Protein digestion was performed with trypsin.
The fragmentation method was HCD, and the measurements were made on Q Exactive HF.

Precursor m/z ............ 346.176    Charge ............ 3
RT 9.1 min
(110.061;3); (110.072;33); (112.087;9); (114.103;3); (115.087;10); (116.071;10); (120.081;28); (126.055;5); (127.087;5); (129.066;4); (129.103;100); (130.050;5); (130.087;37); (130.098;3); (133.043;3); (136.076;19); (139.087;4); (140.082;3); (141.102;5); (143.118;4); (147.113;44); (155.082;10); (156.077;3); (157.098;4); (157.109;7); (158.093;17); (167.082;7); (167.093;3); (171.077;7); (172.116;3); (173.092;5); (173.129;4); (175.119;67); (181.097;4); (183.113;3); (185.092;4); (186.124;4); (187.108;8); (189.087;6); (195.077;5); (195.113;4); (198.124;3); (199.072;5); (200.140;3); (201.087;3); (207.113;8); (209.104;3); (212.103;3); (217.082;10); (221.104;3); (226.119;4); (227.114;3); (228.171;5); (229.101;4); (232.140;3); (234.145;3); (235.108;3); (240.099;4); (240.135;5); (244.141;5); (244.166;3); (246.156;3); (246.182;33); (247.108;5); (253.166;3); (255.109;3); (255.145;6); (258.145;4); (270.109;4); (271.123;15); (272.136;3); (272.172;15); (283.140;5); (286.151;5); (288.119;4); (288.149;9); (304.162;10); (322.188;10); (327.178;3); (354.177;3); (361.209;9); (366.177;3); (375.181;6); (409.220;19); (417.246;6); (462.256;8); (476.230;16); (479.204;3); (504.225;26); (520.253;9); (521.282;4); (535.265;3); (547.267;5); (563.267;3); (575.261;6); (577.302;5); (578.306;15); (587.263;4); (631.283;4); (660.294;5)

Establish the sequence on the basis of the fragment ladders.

The neutral mass calculated from the precursor m/z 346.176 and charge 3+ is 1035.506 Da.

y series, read from the C-terminus, starting from water plus a proton (19.018):
y1 147.113: +128.095 = K
y2 246.182: +99.069 = V
y3 361.209: +115.027 = D
y4 462.256: +101.047 = T
From the last y ion to the whole peptide (MH+): 574.26 = a stretch that the mass alone does not identify

b ions: N-terminus first, starting mass one proton (1.007):
b2 288.149: +287.142 = a gap that fits M + R, or T + W (order open)
b3 375.181: +87.032 = S
b4 504.225: +129.044 = E
b5 575.261: +71.036 = A

Partial sequence: [287.142 Da]SEATDVK.

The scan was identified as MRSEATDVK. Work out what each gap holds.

MR accounts for the 287.142 gap (calc. 287.142).
Total: 1035.502 Da calculated, 1035.506 Da from the precursor.

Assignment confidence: near certain, 99%
Matched peaks:
112.087 → imm(R-NH3)
129.103 → y(1)-H2O
130.087 → y(1)-NH3
147.113 → y(1)
228.171 → y(2)-H2O
246.182 → y(2)
258.145 → y(5)-H2O++
270.109 → int SEA-H2O
271.123 → b(2)-NH3
288.119 → int SEA
288.149 → b(2)
361.209 → y(3)
375.181 → b(3)
462.256 → y(4)
476.230 → a(4)
504.225 → b(4)
547.267 → a(5)
575.261 → b(5)